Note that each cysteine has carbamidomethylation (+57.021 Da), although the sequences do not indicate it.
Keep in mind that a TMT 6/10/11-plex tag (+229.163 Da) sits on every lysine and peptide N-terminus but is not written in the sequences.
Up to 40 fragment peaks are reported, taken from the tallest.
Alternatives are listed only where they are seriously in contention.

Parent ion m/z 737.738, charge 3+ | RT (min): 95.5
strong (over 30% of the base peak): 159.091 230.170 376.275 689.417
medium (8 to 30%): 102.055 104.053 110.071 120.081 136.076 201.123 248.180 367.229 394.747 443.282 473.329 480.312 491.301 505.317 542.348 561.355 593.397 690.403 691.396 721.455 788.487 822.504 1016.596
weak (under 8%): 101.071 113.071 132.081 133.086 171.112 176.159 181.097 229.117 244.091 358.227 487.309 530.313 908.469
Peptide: NVVFVIDISSSMEGQK [confident, 99%]
PTMs: only the fixed ones
Intensity explained: 60%
Backbone bonds with an ion: 9 of 15
From protein: Inter-alpha-trypsin inhibitor heavy chain H1 (ITIH1, Q0VCM5)
Order taken from the database: N1-V2, I6-D7, I8-S10, S11-M12, G14-Q15
Interpreted peaks: Imm-Q (101.071) | Imm-E (102.055) | Imm-M (104.053) | Imm-F (120.081) | internal-IS (201.123) | internal-ID (229.117) | intact tag (230.170) | y1 (376.275) | b2 (443.282) | y2-NH3 (487.309) | b3 (542.348) | y3 (561.355) | b4 (689.417) | y4 (690.403) | b5 (788.487) | y6 (908.469) | b7 (1016.596)

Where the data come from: Source organism: Bos taurus. The sample: strain: Holstein; material: blood plasma. enzyme=trypsin. Instrument: Q Exactive Plus.